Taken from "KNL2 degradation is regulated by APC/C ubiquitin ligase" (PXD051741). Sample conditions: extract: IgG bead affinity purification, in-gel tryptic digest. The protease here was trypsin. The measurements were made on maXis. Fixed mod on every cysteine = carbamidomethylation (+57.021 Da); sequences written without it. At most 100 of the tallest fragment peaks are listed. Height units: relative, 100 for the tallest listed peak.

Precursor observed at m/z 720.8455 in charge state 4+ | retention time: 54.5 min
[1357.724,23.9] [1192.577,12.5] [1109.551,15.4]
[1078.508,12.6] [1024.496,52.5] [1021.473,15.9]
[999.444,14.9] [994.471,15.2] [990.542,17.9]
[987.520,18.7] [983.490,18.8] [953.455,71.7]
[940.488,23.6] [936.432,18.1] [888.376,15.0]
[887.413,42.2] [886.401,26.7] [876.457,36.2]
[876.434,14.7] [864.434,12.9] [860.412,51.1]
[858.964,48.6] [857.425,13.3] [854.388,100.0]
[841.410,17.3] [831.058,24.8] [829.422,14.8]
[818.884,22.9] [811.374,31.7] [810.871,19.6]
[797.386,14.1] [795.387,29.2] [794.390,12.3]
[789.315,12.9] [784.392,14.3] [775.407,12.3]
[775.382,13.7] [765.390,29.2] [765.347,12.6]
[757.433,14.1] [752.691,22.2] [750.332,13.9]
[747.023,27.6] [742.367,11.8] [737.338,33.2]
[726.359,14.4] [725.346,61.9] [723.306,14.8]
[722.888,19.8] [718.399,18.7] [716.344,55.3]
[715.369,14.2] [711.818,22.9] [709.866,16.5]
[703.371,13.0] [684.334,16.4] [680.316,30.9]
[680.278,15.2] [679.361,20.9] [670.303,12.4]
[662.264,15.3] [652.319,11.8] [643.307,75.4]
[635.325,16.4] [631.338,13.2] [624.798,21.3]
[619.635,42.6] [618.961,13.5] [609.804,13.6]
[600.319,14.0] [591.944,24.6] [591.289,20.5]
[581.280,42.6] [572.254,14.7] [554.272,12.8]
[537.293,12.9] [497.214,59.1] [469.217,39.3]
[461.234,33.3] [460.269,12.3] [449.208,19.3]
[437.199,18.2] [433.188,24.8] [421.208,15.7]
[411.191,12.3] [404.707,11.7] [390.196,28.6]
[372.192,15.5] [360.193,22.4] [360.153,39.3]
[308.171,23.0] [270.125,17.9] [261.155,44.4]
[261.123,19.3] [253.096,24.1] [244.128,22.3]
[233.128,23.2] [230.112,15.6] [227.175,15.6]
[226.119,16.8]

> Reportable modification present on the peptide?
Modifications to report: none.

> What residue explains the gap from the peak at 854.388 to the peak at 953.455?
The gap comes to 99.067. The residue that fits is valine (V), residue mass 99.068.

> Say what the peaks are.
mz,ion
261.155,y2 +NK
390.196,y3 +E
461.234,y4 +A
725.346,y6 +TY
854.388,y7 +E
953.455,y8 +V
1024.496,y9 +A
581.280,y10²⁺ +H
818.884,y14²⁺
887.413,y15²⁺ +H
591.944,y15³⁺
1192.577,y21²⁺
795.387,y21³⁺
360.153,b3 +FPD
497.214,b4 +H
723.306,b6 +PE
994.471,b9 +IGT
554.272,b10²⁺ +L
680.316,b12²⁺ +HD
737.338,b13²⁺ +N
810.871,b14²⁺ +F
860.412,b15²⁺ +V
619.635,b16³⁺ +H
643.307,b17³⁺ +A
1078.508,b19²⁺ +VE
831.058,b22³⁺ +TYA
244.128,y2-NH3
372.192,y3-H2O
936.432,y8-NH3
469.217,a4
716.344,parent-H2O⁴⁺
308.171,internal-VHA
811.374,b14²⁺ 13C

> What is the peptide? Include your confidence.
1. FPDHPEIGTLHDNFVHAVETYAENK	confident

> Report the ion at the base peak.
You are looking at y7 at m/z 854.388, which corresponds to the last 7 residues (ETYAENK), charge 1+.

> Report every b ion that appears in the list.
b3, b4, b6, b9, b10, b12, b13, b14, b15, b16, b17, b19 and b22.